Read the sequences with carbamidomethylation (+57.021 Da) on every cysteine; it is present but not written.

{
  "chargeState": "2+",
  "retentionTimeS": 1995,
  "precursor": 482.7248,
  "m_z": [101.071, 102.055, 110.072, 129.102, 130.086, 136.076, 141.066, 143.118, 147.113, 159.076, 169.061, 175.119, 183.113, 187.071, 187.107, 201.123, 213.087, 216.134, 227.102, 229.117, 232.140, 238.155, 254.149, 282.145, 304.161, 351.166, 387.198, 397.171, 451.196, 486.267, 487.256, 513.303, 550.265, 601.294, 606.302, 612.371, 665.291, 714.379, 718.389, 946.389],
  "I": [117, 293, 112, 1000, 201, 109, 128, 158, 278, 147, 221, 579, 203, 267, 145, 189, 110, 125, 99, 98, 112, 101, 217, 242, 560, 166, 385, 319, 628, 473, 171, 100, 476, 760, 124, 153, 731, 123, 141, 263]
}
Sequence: EGLDVM[Oxidation]ER
Certainty: very high
Modified residues: oxidation on M6; Chemical formula: C38H65N11O16S; Explained intensity: 60%; Bond coverage: 6 of 7; Species: Homo sapiens; Observed mass: 963.435 Da; Order not fixed by the main ion series: E1-G2
Assignments:
102.055 → a1
159.076 → a2
169.061 → b2-H2O
175.119 → y1
187.071 → b2
201.123 → LD-CO internal
229.117 → LD internal
282.145 → b3-H2O
304.161 → y2
387.198 → y3-CH4SO
397.171 → b4-H2O
451.196 → y3
486.267 → y4-CH4SO
550.265 → y4
601.294 → y5-CH4SO
665.291 → y5
714.379 → y6-CH4SO

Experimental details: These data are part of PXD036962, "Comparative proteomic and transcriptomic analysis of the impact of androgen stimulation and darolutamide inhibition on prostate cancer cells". The sample was obtained from Homo sapiens. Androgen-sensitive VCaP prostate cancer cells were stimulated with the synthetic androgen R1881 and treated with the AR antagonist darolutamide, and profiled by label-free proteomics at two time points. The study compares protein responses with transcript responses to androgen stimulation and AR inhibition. Recorded for this sample: strain: VCaP; material: prostate cancer cell line. Enzyme used for proteolysis: trypsin. Setup: Q Exactive Plus, HCD.